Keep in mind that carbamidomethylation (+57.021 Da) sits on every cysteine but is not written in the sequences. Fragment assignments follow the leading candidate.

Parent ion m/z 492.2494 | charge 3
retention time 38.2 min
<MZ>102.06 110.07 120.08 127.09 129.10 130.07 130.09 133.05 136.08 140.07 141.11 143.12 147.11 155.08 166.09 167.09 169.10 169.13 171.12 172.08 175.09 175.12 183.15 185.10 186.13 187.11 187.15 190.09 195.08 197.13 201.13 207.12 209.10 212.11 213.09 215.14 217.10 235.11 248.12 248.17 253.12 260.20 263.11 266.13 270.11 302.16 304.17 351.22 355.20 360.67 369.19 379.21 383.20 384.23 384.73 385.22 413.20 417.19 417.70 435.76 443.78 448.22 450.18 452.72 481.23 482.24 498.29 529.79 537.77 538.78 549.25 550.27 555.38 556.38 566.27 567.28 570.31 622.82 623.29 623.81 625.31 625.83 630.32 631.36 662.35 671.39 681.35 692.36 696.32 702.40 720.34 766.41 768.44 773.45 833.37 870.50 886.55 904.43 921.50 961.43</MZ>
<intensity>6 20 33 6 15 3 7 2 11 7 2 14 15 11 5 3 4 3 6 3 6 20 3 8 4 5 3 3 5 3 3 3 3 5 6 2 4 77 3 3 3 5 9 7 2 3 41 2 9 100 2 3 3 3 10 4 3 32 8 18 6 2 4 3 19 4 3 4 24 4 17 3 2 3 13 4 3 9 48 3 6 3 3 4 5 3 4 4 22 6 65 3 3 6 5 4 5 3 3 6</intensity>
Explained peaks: a1 at 102.06, H immonium at 110.07, F immonium at 120.08, C(cam) immonium at 133.05, y1 at 175.12, b2-H2O at 213.09, b3-H2O at 270.11, b4-H2O at 383.20, internal-GAHF at 413.20, y6++ at 417.19, y3 at 450.18, y7++ at 452.72, y8++ at 481.23, y9++ at 537.77, y4 at 549.25, y11++ at 622.82, y5 at 696.32, y6 at 833.37, y7 at 904.43, y8 at 961.43
Proposed peptide: ETGLLGAHFVCDR [0.99]
Formula: C63H99N19O20S
Calculated mass: 1473.7034 Da
Precursor mass error: +15.5 ppm
Share of listed intensity explained: 25%
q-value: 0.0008
Observed mass: 1473.726 Da
Specificity: one end was not made by the enzyme
Order not fixed by the main ion series: E1-T2, G3-L4, C11-D12

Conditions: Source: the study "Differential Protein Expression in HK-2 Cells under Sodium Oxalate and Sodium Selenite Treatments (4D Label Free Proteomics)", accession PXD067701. Sample from Homo sapiens. Human proximal tubular HK-2 cells were exposed to sodium oxalate (with sodium selenite also studied) to investigate oxalate-induced injury and ferroptosis by label-free proteomics. These runs hold untreated HK-2 cells and sodium oxalate-treated cells, three replicates each. Recorded for this sample: strain: HK-2; material: cells; treatment: sodium oxalate. The digestion used trypsin. Measured on Q Exactive (HCD).